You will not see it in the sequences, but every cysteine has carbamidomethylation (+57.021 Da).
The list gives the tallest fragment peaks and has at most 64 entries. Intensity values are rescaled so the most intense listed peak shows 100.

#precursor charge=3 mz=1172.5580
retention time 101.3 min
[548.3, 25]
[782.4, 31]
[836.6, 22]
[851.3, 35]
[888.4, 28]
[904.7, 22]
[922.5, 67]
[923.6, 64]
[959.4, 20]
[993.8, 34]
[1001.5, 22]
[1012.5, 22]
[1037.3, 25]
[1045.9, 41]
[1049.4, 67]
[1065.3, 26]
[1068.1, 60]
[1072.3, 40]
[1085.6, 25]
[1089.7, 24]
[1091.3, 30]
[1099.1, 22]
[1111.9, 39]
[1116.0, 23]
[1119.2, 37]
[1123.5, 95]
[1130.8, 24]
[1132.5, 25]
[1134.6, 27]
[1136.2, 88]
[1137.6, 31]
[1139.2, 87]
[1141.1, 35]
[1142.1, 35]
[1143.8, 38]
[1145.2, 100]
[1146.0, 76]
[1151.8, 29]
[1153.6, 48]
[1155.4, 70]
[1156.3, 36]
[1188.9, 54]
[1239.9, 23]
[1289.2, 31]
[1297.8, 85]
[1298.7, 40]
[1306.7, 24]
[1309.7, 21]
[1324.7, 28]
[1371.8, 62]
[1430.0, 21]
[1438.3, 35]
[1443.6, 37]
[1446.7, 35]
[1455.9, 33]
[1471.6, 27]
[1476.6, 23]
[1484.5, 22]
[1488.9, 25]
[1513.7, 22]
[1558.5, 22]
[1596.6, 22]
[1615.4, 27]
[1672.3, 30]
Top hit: LVLVDTPLAPYFSECITSEDLDDM[Oxidation]NIEIMR (0.45) / LVLVDTPLAPYFSECLTSEDLDDM[Oxidation]NIEIMR (0.10)
Precursor neutral mass: 3514.652 Da
Annotated peaks for the leading candidate:
[548.3, 25] [y4]
[782.4, 31] [none]
[836.6, 22] [none]
[851.3, 35] [b8]
[888.4, 28] [none]
[904.7, 22] [none]
[922.5, 67] [y7 or b9]
[923.6, 64] [none]
[959.4, 20] [none]
[993.8, 34] [none]
[1001.5, 22] [b10-H2O]
[1012.5, 22] [none]
[1037.3, 25] [y8]
[1045.9, 41] [none]
[1049.4, 67] [none]
[1065.3, 26] [none]
[1068.1, 60] [none]
[1072.3, 40] [none]
[1085.6, 25] [none]
[1089.7, 24] [none]
[1091.3, 30] [none]
[1099.1, 22] [none]
[1111.9, 39] [none]
[1116.0, 23] [none]
[1119.2, 37] [none]
[1123.5, 95] [none]
[1130.8, 24] [none]
[1132.5, 25] [none]
[1134.6, 27] [none]
[1136.2, 88] [none]
[1137.6, 31] [none]
[1139.2, 87] [none]
[1141.1, 35] [none]
[1142.1, 35] [none]
[1143.8, 38] [none]
[1145.2, 100] [none]
[1146.0, 76] [none]
[1151.8, 29] [none]
[1153.6, 48] [none]
[1155.4, 70] [none]
[1156.3, 36] [none]
[1188.9, 54] [none]
[1239.9, 23] [b22 2+ or y20-H2O 2+]
[1289.2, 31] [none]
[1297.8, 85] [b23 2+ or y21 2+]
[1298.7, 40] [none]
[1306.7, 24] [none]
[1309.7, 21] [none]
[1324.7, 28] [none]
[1371.8, 62] [none]
[1430.0, 21] [none]
[1438.3, 35] [y24 2+]
[1443.6, 37] [none]
[1446.7, 35] [none]
[1455.9, 33] [none]
[1471.6, 27] [none]
[1476.6, 23] [none]
[1484.5, 22] [b26 2+]
[1488.9, 25] [y25 2+]
[1513.7, 22] [none]
[1558.5, 22] [none]
[1596.6, 22] [y13]
[1615.4, 27] [none]
[1672.3, 30] [none]

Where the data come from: Peptides were produced with trypsin as the protease. For these spectra the fragmentation method was CID. Fragment tolerance: 0.5 m/z.